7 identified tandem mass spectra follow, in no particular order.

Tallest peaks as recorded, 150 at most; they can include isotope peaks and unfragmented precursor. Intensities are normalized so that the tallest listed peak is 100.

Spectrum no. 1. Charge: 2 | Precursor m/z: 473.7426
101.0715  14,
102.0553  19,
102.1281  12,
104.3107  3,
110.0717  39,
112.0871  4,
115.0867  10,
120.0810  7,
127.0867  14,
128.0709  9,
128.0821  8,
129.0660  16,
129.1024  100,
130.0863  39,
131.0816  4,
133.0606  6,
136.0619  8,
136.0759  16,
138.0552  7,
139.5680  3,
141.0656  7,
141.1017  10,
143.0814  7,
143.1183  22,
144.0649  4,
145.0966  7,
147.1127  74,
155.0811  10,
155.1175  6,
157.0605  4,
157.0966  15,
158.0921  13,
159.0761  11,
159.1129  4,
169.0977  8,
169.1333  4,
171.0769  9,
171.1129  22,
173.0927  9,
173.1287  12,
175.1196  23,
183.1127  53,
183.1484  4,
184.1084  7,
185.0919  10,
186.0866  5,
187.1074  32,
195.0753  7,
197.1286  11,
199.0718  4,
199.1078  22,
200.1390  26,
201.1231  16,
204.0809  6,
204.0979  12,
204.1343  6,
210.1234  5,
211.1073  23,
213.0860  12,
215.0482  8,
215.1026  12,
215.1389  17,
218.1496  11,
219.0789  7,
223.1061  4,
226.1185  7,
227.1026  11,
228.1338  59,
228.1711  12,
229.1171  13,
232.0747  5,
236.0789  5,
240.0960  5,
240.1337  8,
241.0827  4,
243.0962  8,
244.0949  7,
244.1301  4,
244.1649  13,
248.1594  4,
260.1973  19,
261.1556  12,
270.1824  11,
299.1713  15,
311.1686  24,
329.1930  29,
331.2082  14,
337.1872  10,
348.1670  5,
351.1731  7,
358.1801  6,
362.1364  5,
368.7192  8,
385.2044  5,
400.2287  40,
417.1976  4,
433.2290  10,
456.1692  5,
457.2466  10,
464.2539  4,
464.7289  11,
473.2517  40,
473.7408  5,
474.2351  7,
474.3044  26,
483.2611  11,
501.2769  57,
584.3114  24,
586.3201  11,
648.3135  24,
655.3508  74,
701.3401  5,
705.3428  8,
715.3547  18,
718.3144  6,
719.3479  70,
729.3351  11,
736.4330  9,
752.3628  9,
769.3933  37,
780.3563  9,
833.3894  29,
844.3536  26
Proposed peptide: LNAM(+15.99)TAGPR
Probability: 0.99
Could also be: none in contention
PTMs: oxidation on M4
Intensity explained: 32%
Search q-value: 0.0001
Stretches of unproven order: G7-P8
Peak labels: {"175.1196": "y1+", "329.1930": "y3+", "400.2287": "y4+", "501.2769": "y5+", "648.3135": "y6+", "719.3479": "y7+", "833.3894": "y8+", "417.1976": "y8++", "228.1338": "b2+", "299.1713": "b3+", "158.0921": "y1-NH3+", "483.2611": "y5-H2O+", "584.3114": "y6-CH4SO+", "655.3508": "y7-CH4SO+", "701.3401": "y7-H2O+", "351.1731": "y7-H2O++", "769.3933": "y8-CH4SO+", "210.1234": "b2-H2O+", "211.1073": "b2-NH3+", "200.1390": "a2+", "473.7408": "precursor++", "226.1185": "internal AGP", "112.0871": "R-NH3 immonium"}

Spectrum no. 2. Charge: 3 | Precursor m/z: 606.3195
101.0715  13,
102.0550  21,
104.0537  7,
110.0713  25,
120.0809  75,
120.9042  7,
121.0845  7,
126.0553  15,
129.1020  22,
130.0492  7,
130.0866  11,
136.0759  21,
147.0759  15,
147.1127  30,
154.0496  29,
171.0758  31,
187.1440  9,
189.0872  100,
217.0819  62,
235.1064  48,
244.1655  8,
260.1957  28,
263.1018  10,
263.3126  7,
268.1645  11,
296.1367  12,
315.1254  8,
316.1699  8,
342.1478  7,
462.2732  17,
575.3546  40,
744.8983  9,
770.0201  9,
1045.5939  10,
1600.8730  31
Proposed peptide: SELTGHFEELVLAMLK
Probability: 0.90
Could also be: none in contention
PTMs: none
Intensity explained: 66%
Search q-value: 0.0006
Stretches of unproven order: S1-E2, L3-F7, E8-V11, A13-M14
Peak labels: {"147.1127": "y1+", "260.1957": "y2+", "462.2732": "y4+", "575.3546": "y5+", "1045.5939": "y9+", "1600.8730": "y14+", "217.0819": "b2+", "129.1020": "y1-H2O+", "130.0866": "y1-NH3+", "189.0872": "a2+", "296.1367": "internal TGH", "316.1699": "internal LAM", "102.0550": "E immonium", "104.0537": "M immonium", "110.0713": "H immonium", "120.0809": "F immonium", "121.0845": "F immonium isotope"}

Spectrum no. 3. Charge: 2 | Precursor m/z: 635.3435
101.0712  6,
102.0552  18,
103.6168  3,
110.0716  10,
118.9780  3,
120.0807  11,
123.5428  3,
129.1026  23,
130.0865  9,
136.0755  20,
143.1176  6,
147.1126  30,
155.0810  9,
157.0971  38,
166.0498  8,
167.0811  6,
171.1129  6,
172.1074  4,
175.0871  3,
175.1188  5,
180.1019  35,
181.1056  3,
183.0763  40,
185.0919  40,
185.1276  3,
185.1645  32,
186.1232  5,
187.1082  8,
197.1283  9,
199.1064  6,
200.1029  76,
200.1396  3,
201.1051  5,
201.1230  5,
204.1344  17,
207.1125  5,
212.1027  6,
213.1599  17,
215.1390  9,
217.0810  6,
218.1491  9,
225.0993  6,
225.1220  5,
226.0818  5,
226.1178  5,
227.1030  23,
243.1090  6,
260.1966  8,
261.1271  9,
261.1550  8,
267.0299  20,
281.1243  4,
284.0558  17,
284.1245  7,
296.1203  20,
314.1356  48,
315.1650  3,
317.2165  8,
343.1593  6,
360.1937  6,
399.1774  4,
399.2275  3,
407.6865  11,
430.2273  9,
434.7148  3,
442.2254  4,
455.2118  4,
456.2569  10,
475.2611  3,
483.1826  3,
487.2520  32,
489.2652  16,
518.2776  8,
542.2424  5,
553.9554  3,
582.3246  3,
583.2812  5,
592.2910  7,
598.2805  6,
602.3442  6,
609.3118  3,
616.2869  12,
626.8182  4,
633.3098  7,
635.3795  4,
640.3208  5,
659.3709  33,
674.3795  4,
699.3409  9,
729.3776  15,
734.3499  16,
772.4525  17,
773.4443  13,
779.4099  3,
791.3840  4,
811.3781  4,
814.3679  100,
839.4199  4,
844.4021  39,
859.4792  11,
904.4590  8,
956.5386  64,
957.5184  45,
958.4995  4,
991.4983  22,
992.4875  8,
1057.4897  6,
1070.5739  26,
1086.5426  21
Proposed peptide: AQNPSLGIGDVAK
Probability: 0.99
Could also be: none in contention
PTMs: none
Intensity explained: 28%
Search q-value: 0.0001
Stretches of unproven order: A1-Q2, G9-D10
Peak labels: {"147.1126": "y1+", "218.1491": "y2+", "317.2165": "y3+", "489.2652": "y5+", "602.3442": "y6+", "659.3709": "y7+", "772.4525": "y8+", "859.4792": "y9+", "956.5386": "y10+", "1070.5739": "y11+", "200.1029": "b2+", "129.1026": "y1-H2O+", "130.0865": "y1-NH3+", "200.1396": "y2-H2O+", "201.1230": "y2-NH3+", "183.0763": "b2-NH3+", "172.1074": "a2+", "343.1593": "internal GIGD", "101.0712": "Q immonium", "201.1051": "b2+ isotope"}

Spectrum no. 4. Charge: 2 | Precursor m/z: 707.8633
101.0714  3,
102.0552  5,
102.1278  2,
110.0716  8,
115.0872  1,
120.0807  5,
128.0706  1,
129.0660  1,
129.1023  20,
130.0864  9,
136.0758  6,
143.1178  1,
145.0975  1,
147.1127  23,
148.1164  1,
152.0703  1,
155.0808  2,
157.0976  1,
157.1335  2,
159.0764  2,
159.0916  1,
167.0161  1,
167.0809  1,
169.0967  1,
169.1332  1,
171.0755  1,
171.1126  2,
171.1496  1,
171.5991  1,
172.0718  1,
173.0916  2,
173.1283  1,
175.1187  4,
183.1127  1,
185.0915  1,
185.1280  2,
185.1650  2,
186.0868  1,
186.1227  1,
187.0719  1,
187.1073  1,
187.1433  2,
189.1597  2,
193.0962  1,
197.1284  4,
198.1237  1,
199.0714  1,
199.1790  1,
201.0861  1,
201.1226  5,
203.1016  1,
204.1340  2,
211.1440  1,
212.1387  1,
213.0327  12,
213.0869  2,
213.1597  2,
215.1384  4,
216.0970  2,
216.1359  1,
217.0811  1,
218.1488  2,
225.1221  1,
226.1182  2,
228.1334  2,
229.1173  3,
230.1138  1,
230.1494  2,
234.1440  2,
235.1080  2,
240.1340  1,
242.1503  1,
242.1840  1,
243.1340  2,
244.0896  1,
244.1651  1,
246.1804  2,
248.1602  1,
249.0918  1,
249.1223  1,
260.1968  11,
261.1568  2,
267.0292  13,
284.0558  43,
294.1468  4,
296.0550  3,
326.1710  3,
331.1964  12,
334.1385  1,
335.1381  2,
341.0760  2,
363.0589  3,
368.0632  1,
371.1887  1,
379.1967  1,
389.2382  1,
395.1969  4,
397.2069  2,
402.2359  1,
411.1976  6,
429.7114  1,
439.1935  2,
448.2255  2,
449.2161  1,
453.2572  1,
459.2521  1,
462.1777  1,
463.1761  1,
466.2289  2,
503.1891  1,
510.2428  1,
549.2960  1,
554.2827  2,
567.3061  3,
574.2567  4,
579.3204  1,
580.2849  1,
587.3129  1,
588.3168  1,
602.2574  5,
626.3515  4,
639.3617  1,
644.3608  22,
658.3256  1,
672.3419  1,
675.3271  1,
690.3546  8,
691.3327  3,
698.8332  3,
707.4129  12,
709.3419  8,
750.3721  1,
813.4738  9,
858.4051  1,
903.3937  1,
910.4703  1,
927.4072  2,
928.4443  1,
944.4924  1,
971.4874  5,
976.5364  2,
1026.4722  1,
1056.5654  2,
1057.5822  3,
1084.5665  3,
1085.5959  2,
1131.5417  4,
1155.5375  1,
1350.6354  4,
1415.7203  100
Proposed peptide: VSDHYPVEVELK
Probability: 0.99
Could also be: none in contention
PTMs: none
Intensity explained: 21%
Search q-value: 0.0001
Stretches of unproven order: D3-H4, P6-V9
Peak labels: {"147.1127": "y1+", "260.1968": "y2+", "389.2382": "y3+", "813.4738": "y7+", "976.5364": "y8+", "658.3256": "y11++", "187.1073": "b2+", "439.1935": "b4+", "602.2574": "b5+", "1155.5375": "b10+", "129.1023": "y1-H2O+", "130.0864": "y1-NH3+", "242.1840": "y2-H2O+", "169.0967": "b2-H2O+", "411.1976": "a4+", "102.0552": "E immonium", "110.0716": "H immonium", "136.0758": "Y immonium", "148.1164": "y1+ isotope"}

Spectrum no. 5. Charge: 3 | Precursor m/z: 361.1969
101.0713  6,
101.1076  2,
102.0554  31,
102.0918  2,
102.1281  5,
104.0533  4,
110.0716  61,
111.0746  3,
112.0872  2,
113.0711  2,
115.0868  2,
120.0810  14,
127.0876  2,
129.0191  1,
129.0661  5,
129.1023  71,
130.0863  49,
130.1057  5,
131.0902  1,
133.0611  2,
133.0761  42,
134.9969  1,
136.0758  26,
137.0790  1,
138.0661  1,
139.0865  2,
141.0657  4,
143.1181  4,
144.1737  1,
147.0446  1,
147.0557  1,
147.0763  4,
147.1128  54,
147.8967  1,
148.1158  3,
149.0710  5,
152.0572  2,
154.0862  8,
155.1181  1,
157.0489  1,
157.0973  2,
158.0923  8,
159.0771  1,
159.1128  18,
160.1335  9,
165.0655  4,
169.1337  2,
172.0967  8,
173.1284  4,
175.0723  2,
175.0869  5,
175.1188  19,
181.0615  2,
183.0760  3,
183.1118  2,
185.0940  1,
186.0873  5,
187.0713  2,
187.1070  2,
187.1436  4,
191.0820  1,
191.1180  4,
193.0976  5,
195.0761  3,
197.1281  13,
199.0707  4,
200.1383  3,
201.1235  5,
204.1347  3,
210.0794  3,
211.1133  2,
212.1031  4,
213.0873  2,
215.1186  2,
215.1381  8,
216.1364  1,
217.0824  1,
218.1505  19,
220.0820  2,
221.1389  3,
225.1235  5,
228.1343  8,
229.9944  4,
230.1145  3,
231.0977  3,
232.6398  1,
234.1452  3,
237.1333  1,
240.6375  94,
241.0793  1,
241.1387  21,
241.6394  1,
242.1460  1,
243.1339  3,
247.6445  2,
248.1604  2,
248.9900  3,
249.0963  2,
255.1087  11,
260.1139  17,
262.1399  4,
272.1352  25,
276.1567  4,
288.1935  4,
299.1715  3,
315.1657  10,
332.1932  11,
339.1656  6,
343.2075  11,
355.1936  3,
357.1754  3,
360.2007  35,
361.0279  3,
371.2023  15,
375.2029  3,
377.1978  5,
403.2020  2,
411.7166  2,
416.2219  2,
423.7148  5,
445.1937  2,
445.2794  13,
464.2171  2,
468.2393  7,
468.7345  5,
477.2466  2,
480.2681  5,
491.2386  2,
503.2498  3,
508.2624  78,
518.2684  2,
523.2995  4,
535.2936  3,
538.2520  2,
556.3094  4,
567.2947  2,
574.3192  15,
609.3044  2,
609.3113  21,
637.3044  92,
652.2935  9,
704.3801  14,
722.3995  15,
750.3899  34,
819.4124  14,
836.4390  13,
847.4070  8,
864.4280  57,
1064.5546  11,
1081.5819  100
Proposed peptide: DRVHELNAK
Probability: 0.99
Could also be: none in contention
PTMs: none
Intensity explained: 61%
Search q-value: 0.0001
Stretches of unproven order: D1-R2
Peak labels: {"147.1128": "y1+", "218.1505": "y2+", "332.1932": "y3+", "445.2794": "y4+", "574.3192": "y5+", "272.1352": "b2+", "371.2023": "b3+", "508.2624": "b4+", "637.3044": "b5+", "750.3899": "b6+", "864.4280": "b7+", "468.2393": "b8++", "129.1023": "y1-H2O+", "130.0863": "y1-NH3+", "200.1383": "y2-H2O+", "201.1235": "y2-NH3+", "315.1657": "y3-NH3+", "556.3094": "y5-H2O+", "255.1087": "b2-NH3+", "491.2386": "b4-NH3+", "847.4070": "b7-NH3+", "423.7148": "b7-H2O++", "343.2075": "a3+", "480.2681": "a4+", "609.3113": "a5+", "722.3995": "a6+", "836.4390": "a7+", "355.1936": "precursor-H2O+++", "1081.5819": "precursor+", "158.0923": "internal NA-CO", "186.0873": "internal NA", "215.1381": "internal EL-CO", "225.1235": "internal EL-H2O", "228.1343": "internal LN", "237.1333": "internal VH", "243.1339": "internal EL", "299.1715": "internal LNA", "339.1656": "internal ELN-H2O", "357.1754": "internal ELN", "101.1076": "K immonium", "102.0554": "E immonium", "110.0716": "H immonium", "112.0872": "R-NH3 immonium", "111.0746": "H immonium isotope", "130.1057": "y1-H2O+ isotope", "131.0902": "y1-NH3+ isotope", "148.1158": "y1+ isotope"}

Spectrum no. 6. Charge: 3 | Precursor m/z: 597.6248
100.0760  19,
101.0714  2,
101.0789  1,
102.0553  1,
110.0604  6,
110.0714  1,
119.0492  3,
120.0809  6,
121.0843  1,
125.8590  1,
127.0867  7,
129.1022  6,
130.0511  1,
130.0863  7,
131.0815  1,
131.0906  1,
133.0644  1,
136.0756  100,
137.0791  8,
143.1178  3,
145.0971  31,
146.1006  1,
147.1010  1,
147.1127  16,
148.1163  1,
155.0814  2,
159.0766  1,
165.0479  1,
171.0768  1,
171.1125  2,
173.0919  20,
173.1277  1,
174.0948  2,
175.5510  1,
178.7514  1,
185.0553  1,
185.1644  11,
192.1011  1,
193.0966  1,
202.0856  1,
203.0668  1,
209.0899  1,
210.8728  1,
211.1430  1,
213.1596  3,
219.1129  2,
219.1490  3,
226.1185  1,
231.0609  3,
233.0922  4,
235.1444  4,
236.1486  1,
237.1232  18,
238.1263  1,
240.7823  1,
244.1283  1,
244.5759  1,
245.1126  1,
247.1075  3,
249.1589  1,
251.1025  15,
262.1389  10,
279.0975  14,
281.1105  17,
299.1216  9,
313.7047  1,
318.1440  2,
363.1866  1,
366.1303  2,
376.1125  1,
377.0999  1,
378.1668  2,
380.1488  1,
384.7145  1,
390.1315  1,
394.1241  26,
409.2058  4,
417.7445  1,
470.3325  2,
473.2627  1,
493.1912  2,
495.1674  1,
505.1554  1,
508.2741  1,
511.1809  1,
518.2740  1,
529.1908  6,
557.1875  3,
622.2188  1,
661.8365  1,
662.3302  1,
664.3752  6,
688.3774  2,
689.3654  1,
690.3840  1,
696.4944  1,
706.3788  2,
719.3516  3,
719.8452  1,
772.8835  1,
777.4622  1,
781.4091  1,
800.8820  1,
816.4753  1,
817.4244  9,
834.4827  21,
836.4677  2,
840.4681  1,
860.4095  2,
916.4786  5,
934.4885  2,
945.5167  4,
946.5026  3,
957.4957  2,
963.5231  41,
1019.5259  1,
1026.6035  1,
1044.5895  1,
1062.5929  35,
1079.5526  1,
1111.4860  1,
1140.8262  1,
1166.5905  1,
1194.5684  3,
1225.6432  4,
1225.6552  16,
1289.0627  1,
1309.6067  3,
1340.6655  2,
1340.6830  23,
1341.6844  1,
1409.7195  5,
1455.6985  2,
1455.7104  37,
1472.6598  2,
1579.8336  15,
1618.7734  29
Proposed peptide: ATYDDYVEGLRVFDK
Probability: 0.99
Could also be: none in contention
PTMs: none
Intensity explained: 70%
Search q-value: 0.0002
Stretches of unproven order: none
Peak labels: {"147.1127": "y1+", "262.1389": "y2+", "409.2058": "y3+", "508.2741": "y4+", "664.3752": "y5+", "777.4622": "y6+", "834.4827": "y7+", "417.7445": "y7++", "963.5231": "y8+", "1062.5929": "y9+", "1225.6552": "y10+", "1340.6830": "y11+", "1455.7104": "y12+", "1618.7734": "y13+", "860.4095": "y14++", "173.0919": "b2+", "129.1022": "y1-H2O+", "130.0863": "y1-NH3+", "244.1283": "y2-H2O+", "245.1126": "y2-NH3+", "816.4753": "y7-H2O+", "945.5167": "y8-H2O+", "946.5026": "y8-NH3+", "473.2627": "y8-H2O++", "1044.5895": "y9-H2O+", "661.8365": "y11-H2O++", "662.3302": "y11-NH3++", "719.3516": "y12-H2O++", "800.8820": "y13-H2O++", "155.0814": "b2-H2O+", "318.1440": "b3-H2O+", "145.0971": "a2+", "143.1178": "internal GL-CO", "171.1125": "internal GL", "203.0668": "internal DD-CO", "231.0609": "internal DD", "251.1025": "internal YD-CO", "279.0975": "internal YD", "378.1668": "internal DYV", "394.1241": "internal YDD", "493.1912": "internal DDYV", "518.2740": "internal RVFD", "557.1875": "internal YDDY", "102.0553": "E immonium", "120.0809": "F immonium", "136.0756": "Y immonium", "121.0843": "F immonium isotope", "131.0906": "y1-NH3+ isotope", "137.0791": "Y immonium isotope", "146.1006": "a2+ isotope", "148.1163": "y1+ isotope", "174.0948": "b2+ isotope", "1341.6844": "y11+ isotope"}

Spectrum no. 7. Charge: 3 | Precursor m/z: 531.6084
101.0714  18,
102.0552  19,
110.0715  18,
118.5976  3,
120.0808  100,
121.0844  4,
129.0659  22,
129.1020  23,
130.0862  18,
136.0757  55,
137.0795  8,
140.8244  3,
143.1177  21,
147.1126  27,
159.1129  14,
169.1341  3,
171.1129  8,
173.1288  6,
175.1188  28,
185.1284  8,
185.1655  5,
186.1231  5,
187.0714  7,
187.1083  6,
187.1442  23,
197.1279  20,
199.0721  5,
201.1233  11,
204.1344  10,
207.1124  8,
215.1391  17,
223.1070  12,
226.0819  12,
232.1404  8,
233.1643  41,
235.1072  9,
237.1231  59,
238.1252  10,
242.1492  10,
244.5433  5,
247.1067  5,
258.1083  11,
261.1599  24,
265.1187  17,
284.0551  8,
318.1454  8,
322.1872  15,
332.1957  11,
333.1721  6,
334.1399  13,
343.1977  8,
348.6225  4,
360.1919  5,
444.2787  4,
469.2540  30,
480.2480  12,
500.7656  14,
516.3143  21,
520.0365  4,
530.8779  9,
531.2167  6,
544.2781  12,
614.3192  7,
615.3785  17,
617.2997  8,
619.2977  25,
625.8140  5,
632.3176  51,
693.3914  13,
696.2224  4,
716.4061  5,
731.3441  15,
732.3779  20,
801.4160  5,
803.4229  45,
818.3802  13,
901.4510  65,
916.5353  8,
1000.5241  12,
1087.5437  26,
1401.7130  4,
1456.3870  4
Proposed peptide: AGLTYSVGINHFADK
Probability: 0.99
Could also be: none in contention
PTMs: none
Intensity explained: 39%
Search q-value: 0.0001
Stretches of unproven order: A1-G2, G8-I9, A13-D14
Peak labels: {"147.1126": "y1+", "333.1721": "y3+", "480.2480": "y4+", "617.2997": "y5+", "731.3441": "y6+", "901.4510": "y8+", "1000.5241": "y9+", "500.7656": "y9++", "1087.5437": "y10+", "544.2781": "y10++", "625.8140": "y11++", "129.0659": "b2+", "242.1492": "b3+", "343.1977": "b4+", "129.1020": "y1-H2O+", "130.0862": "y1-NH3+", "101.0714": "a2+", "334.1399": "internal FAD", "110.0715": "H immonium", "120.0808": "F immonium", "136.0757": "Y immonium", "121.0844": "F immonium isotope", "137.0795": "Y immonium isotope"}

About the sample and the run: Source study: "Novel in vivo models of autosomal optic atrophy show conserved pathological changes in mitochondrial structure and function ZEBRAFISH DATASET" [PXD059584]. Source species: Danio rerio. The digest was prepared with trypsin. The mass spectrometer used for acquisition was Q Exactive. These are deconvoluted peaks, so an ion of higher charge, the precursor included, can appear at its 1+ m/z.